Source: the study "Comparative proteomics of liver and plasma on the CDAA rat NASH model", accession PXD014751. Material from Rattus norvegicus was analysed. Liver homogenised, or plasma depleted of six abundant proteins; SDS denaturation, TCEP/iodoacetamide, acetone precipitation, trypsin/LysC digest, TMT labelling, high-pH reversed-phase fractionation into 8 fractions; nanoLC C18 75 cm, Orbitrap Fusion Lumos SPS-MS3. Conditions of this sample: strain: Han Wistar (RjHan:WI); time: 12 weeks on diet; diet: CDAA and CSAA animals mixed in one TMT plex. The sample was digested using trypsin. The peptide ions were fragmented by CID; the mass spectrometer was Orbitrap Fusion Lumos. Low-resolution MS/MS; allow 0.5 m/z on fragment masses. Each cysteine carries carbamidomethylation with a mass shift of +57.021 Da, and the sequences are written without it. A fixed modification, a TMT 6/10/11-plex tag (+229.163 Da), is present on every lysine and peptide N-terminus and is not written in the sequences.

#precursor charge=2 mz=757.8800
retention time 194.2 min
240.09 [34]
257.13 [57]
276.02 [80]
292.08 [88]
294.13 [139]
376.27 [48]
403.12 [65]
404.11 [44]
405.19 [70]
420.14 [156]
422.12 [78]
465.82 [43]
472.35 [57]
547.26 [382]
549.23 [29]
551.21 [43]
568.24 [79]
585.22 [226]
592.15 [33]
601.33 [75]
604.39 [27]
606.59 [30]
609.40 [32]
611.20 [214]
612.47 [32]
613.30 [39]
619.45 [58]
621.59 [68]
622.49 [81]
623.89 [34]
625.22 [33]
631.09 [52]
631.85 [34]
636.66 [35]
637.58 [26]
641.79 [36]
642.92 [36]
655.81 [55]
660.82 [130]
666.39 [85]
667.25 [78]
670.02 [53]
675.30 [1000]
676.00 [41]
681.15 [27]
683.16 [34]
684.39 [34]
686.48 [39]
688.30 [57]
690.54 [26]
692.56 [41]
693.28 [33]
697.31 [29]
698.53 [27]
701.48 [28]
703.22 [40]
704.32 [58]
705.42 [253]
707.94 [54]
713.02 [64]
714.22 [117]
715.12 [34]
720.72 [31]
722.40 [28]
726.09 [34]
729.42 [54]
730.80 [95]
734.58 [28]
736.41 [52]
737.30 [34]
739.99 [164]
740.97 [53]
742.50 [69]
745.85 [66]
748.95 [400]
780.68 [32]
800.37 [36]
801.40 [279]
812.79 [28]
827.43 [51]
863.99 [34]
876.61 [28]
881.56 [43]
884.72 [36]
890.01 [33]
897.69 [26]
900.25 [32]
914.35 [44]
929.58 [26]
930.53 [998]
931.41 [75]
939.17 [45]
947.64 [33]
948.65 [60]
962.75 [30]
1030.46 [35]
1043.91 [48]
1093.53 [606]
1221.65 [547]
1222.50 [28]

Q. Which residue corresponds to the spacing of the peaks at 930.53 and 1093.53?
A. The separation is 163.00, consistent with tyrosine (Y) at residue mass 163.06.

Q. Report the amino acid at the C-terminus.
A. Residue: phenylalanine (F).

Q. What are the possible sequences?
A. LEESLEYQQF, high

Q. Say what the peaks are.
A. 276.02 is y2-18; 294.13 is y2; 405.19 is y3-17; 422.12 is y3; 472.35 is b2; 568.24 is y4-17; 585.22 is y4; 601.33 is b3; 688.30 is b4; 714.22 is y5; 715.12 is y5 13C; 748.95 is prec-18^2+; 801.40 is b5; 827.43 is y6; 914.35 is y7; 930.53 is b6; 931.41 is b6 13C; 1093.53 is b7; 1221.65 is b8; 1222.50 is b8 13C

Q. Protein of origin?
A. Spectrin alpha chain, non-erythrocytic 1 (Sptan1, P16086), residues 1866 to 1875; it is shared, with other genes numbering 3.

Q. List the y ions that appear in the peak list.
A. y2, y3, y4, y5, y6 and y7.